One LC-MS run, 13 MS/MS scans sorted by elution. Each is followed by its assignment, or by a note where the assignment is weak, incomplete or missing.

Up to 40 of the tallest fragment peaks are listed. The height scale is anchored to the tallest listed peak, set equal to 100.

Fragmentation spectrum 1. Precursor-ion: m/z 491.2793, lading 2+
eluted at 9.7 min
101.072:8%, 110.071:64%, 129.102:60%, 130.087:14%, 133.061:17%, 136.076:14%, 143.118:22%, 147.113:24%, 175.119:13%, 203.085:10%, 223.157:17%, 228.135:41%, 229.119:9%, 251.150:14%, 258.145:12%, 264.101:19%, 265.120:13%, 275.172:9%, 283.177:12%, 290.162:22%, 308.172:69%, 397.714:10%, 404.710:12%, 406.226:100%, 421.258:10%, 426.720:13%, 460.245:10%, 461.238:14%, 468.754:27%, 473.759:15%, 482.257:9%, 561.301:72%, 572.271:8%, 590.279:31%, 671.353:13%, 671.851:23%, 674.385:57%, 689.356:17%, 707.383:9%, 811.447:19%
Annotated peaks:
y1 147.11
y2 275.17
y5 561.30
y6 674.39
y7 811.45
y7 2+ 406.23
b3 308.17
b4 421.26
b7 707.38
y1-H2O 129.10
y1-NH3 130.09
y2-NH3 258.15
y7-NH3 2+ 397.71
a2 143.12
int(IH-CO) 223.16
int(IH) 251.15
immonium Q 101.07
immonium H 110.07
Best match: GIHIGTQQK, probability 0.99
Elemental formula: C42H72N14O13
Intensity explained: 62%
Species: Methanococcus maripaludis
Specificity: one end was not made by the enzyme

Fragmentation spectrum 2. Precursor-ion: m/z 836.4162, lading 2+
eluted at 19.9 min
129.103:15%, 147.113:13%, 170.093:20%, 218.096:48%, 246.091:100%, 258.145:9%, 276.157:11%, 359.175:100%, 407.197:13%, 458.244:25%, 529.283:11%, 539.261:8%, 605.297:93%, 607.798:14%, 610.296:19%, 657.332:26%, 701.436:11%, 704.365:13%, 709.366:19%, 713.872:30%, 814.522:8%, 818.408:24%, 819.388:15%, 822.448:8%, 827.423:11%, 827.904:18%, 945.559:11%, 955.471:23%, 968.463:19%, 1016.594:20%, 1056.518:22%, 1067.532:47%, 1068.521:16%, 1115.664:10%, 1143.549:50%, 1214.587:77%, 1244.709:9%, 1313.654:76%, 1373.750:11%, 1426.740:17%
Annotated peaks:
y1 147.11
y2 276.16
y3 407.20
y5 605.30
y6 704.37
y7 818.41
y8 955.47
y9 1056.52
y10 1143.55
y11 1214.59
y11 2+ 607.80
y12 1313.65
y12 2+ 657.33
y13 1426.74
y13 2+ 713.87
b2 246.09
b3 359.18
b4 458.24
b5 529.28
b9 968.46
b10 1067.53
y1-H2O 129.10
y2-H2O 258.15
a2 218.10
parent-NH3 2+ 827.90
Best match: NMIVASTHNVPTMEK, probability 0.99
Elemental formula: C70H118N20O23S2
Intensity explained: 82%
Species: Methanococcus maripaludis
Specificity: one end was not made by the enzyme

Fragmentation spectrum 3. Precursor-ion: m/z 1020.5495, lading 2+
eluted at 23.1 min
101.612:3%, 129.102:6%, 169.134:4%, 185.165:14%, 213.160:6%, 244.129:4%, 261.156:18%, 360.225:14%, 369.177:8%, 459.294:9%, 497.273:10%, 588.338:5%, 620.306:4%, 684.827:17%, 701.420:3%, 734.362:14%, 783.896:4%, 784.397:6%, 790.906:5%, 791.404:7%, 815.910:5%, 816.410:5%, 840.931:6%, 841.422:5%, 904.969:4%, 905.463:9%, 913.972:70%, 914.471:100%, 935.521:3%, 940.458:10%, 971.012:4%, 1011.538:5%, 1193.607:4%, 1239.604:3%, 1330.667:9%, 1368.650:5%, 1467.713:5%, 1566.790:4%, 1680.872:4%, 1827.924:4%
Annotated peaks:
y2 261.16
y3 360.23
y4 459.29
y5 588.34
y6 701.42
y8 935.52
y10 1193.61
y11 1330.67
y14 2+ 815.91
y16 2+ 913.97
b2 213.16
b14 2+ 790.91
y1-H2O 129.10
y2-NH3 244.13
y16-H2O 2+ 904.97
y16-NH3 2+ 905.46
a2 185.17
parent-NH3 2+ 1011.54
int(PVGD) 369.18
int(PVGDK) 497.27
b14 2+ isotope 791.40
y14 2+ isotope 816.41
y16 2+ isotope 914.47
Best match: VIPVGDKHEEYALEVVNK selected as M+1, probability 0.99
Elemental formula: C92H147N23O29
Intensity explained: 76%
Species: Methanococcus maripaludis

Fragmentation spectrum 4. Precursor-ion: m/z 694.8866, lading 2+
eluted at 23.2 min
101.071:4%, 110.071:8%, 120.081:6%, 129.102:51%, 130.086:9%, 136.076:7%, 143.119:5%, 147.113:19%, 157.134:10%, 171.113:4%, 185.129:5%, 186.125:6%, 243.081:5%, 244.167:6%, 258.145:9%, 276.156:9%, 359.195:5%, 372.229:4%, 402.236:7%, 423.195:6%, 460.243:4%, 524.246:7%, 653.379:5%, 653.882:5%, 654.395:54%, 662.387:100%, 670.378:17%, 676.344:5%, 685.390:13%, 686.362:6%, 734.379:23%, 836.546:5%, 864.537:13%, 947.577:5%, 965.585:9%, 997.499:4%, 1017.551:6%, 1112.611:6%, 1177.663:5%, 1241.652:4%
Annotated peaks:
y1 147.11
y2 276.16
y3 423.20
y4 524.25
y6 734.38
b2 171.11
b6 654.40
b8 864.54
b9 965.59
b10 1112.61
b11 1241.65
y1-H2O 129.10
y1-NH3 130.09
y2-H2O 258.15
y3-CH4SO 359.20
y4-CH4SO 460.24
y6-CH4SO 670.38
b9-H2O 947.58
b11-CH4SO 1177.66
a2 143.12
parent-CH4SO 2+ 662.39
parent-H2O 2+ 685.39
Best match: GIVRIDPLTM[+15.9949]EK selected as M+1, probability 0.99
Elemental formula: C60H106N16O19S
Intensity explained: 79%
Species: Methanococcus maripaludis

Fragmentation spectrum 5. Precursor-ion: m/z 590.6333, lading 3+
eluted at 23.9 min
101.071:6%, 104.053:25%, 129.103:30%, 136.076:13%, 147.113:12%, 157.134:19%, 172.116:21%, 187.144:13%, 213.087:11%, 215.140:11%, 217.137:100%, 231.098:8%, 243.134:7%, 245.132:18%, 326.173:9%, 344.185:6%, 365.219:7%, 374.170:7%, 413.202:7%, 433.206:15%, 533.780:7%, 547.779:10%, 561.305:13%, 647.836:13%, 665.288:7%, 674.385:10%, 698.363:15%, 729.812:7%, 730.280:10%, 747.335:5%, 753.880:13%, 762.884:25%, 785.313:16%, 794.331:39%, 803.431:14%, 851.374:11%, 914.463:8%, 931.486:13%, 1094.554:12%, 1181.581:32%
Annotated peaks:
y1 147.11
y4 433.21
y5 561.31
y6 674.39
y7 803.43
y8 931.49
y9 1094.55
y9 2+ 547.78
y10 1181.58
y11 2+ 647.84
y12 2+ 698.36
y13 2+ 762.88
b2 245.13
b3 374.17
y1-H2O 129.10
y8-NH3 914.46
y13-H2O 2+ 753.88
a2 217.14
int(TI-CO) 187.14
int(ET-H2O) 213.09
int(TI) 215.14
int(ET) 231.10
int(IE) 243.13
int(IET-H2O) 326.17
int(IET) 344.19
immonium Q 101.07
immonium M 104.05
immonium Y 136.08
Best match: MIETISYQELKGNDK selected as M+1, probability 0.99
Elemental formula: C76H125N19O27S
Intensity explained: 75%
Species: Methanococcus maripaludis

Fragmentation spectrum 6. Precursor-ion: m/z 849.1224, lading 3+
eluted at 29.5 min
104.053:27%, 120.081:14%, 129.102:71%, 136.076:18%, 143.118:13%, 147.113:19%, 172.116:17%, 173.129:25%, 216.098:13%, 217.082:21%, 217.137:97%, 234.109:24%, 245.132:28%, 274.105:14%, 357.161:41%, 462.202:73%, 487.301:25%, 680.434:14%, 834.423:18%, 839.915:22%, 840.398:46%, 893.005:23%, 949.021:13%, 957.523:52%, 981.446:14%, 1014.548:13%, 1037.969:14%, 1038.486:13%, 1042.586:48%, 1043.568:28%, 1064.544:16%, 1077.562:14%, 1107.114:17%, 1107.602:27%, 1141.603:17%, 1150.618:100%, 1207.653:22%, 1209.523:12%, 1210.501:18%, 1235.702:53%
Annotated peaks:
y1 147.11
y15 2+ 893.01
y16 2+ 957.52
y18 2+ 1042.59
y19 2+ 1107.11
y20 2+ 1150.62
b2 245.13
y1-H2O 129.10
y9-NH3 1107.60
y16-NH3 2+ 949.02
y20-H2O 2+ 1141.60
a2 217.14
int(SE) 217.08
int(SEG) 274.11
immonium M 104.05
immonium F 120.08
Best match: MLSEGIETEFGILNKEHIKEVK selected as M+1, probability 0.90
Elemental formula: C113H186N28O36S
Intensity explained: 51%
Species: Methanococcus maripaludis

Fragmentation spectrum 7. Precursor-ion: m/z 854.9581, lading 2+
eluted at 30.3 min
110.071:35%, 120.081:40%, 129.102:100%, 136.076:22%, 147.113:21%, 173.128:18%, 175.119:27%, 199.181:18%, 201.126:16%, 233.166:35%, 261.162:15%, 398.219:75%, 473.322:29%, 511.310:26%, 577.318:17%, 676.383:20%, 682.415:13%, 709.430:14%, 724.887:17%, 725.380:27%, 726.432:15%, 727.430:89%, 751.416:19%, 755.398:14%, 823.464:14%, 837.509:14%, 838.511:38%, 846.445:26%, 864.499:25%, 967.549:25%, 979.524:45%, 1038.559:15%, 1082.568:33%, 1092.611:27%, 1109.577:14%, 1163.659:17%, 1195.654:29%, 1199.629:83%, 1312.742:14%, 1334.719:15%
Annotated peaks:
y1 175.12
y4 473.32
y6 751.42
y7 864.50
y8 979.52
y9 1092.61
y10 1163.66
y12 1334.72
y13 2+ 724.89
b2 261.16
a2 233.17
parent-NH3 2+ 846.45
immonium F 120.08
immonium Y 136.08
Best match: FLNGNAIDLYDGIKR, probability 0.99
Elemental formula: C77H121N21O23
Intensity explained: 31%
Species: Methanococcus maripaludis
Specificity: one end was not made by the enzyme

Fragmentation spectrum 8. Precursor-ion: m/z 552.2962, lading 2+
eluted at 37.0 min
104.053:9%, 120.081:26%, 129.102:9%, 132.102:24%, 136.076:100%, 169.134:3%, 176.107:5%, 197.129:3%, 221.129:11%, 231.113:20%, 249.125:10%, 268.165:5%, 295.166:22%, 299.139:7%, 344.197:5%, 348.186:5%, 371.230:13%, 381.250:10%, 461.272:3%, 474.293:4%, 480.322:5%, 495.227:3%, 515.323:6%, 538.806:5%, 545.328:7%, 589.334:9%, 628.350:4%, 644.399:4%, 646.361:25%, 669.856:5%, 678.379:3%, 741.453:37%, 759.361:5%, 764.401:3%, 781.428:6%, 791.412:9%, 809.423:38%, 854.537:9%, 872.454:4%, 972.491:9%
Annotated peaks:
y1 132.10
y2 295.17
b5 515.32
b6 646.36
b7 809.42
b8 972.49
b6-H2O 628.35
b7-H2O 791.41
a7 781.43
int(SLMY) 495.23
immonium M 104.05
immonium Y 136.08
Best match: KSVSLMYYL, probability 0.98
Elemental formula: C52H82N10O14S
Intensity explained: 52%
Species: Methanococcus maripaludis
Specificity: one end was not made by the enzyme

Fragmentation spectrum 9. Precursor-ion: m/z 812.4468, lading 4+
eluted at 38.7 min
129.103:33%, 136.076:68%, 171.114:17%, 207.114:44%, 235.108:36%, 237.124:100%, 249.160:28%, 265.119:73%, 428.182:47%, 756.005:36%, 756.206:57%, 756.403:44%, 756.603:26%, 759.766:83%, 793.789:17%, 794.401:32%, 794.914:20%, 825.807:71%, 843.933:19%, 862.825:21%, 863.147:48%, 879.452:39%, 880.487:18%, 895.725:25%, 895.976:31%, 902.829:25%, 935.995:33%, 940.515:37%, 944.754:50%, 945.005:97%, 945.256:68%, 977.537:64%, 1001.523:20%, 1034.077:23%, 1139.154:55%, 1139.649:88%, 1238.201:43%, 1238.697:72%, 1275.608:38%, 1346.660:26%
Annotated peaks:
y16 2+ 880.49
y18 2+ 977.54
y19 2+ 1034.08
y21 2+ 1139.15
y21 3+ 759.77
y23 2+ 1238.20
y23 3+ 825.81
b2 265.12
b3 428.18
b14 2+ 794.40
y17-NH3 2+ 940.52
a2 237.12
int(IG) 171.11
immonium Y 136.08
y21 2+ isotope 1139.65
y23 2+ isotope 1238.70
Best match: TYYITEPTPLIGHTAFGLIDRGTNVIQVR selected as M+1, probability 0.90
Elemental formula: C148H233N39O43
Intensity explained: 50%
Species: Methanococcus maripaludis

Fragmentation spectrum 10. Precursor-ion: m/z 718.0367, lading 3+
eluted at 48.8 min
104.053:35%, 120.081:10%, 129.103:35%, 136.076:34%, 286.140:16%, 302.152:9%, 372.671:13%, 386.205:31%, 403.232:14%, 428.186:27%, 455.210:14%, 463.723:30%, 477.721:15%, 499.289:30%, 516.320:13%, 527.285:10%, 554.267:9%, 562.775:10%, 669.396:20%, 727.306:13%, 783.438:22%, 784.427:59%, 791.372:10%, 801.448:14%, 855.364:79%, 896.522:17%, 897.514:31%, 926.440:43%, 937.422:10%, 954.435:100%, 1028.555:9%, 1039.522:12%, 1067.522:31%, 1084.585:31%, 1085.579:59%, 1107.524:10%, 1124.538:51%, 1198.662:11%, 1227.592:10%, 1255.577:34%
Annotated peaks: -
Best match: no peptide assigned

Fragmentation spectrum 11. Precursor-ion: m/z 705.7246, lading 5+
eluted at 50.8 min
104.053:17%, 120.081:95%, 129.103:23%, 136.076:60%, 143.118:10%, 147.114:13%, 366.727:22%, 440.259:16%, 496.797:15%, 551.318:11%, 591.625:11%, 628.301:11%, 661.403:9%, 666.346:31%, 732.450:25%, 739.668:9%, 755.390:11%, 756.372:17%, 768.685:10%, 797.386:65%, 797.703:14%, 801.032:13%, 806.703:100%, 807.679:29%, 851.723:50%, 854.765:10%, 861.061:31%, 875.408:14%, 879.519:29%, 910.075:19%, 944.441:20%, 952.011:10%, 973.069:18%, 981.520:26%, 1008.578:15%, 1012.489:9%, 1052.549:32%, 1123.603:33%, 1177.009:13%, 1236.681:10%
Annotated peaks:
y1 147.11
y4 551.32
y5 666.35
y6 797.39
y7 944.44
y20 2+ 1177.01
b6 628.30
b7 756.37
y1-H2O 129.10
b2-NH3 2+ 120.08
immonium M 104.05
immonium Y 136.08
Best match: VRGEGEQFAVVFAAMGITGEESNYFMDEFKK plus a calcium ion in place of two protons (+37.947 Da), site not determined, probability 0.40

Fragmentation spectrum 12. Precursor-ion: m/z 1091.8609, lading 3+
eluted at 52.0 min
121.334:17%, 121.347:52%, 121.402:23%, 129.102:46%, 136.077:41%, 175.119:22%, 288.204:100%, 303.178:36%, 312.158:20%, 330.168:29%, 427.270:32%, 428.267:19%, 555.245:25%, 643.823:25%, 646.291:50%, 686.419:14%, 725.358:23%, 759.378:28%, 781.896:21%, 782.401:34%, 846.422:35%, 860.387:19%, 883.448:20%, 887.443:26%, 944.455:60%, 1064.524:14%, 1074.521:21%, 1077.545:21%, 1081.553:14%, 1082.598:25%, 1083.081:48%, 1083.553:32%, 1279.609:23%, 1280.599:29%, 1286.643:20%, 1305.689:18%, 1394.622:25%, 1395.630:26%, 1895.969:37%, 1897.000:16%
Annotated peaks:
y1 175.12
y2 303.18
y5 646.29
y6 759.38
y7 887.44
y8 944.46
y11 1279.61
y12 1394.62
b4 427.27
b7 782.40
b11 1286.64
b11 2+ 643.82
b12 2+ 725.36
b13 2+ 781.90
immonium Y 136.08
y12 isotope 1395.63
Best match: KANIPEENINYYLMALDGMFGQINNDQR selected as M+2, probability 0.90
Elemental formula: C142H219N39O46S2
Intensity explained: 41%
Species: Methanococcus maripaludis

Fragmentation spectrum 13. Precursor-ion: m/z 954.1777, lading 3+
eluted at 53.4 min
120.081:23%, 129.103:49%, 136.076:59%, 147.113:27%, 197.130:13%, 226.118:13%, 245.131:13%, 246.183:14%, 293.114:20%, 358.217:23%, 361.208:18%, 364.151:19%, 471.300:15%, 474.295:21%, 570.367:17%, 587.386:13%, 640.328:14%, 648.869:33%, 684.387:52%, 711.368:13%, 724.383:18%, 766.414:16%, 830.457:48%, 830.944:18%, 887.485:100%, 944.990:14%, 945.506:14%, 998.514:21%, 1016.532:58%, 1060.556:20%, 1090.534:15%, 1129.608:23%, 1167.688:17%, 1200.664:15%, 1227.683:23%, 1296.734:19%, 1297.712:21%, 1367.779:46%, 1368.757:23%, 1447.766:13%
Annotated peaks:
y1 147.11
y2 246.18
y3 361.21
y4 474.30
y5 587.39
y8 830.46
y9 887.49
y10 1016.53
y11 1129.61
y12 1200.66
b2 245.13
b3 358.22
b4 471.30
b5 570.37
b11 1167.69
b12 1296.73
b12 2+ 648.87
b13 1367.78
b13 2+ 684.39
y1-H2O 129.10
y10-H2O 998.51
int(YE) 293.11
int(EAY) 364.15
immonium Y 136.08
Best match: MILLVSPKDVAEAYEAIEGGADIIDVK selected as M+1, probability 0.99
Elemental formula: C128H211N29O42S
Intensity explained: 73%
Species: Methanococcus maripaludis

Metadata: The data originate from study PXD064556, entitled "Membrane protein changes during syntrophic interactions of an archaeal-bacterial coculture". The study covers Nitratidesulfovibrio vulgaris str. Hildenborough and Methanococcus maripaludis S2. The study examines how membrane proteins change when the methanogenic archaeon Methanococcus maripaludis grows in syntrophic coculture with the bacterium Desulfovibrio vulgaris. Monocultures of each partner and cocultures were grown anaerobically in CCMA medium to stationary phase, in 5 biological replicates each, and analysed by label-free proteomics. The proteins had been digested by trypsin. Run on Orbitrap Exploris 480, fragmented with HCD.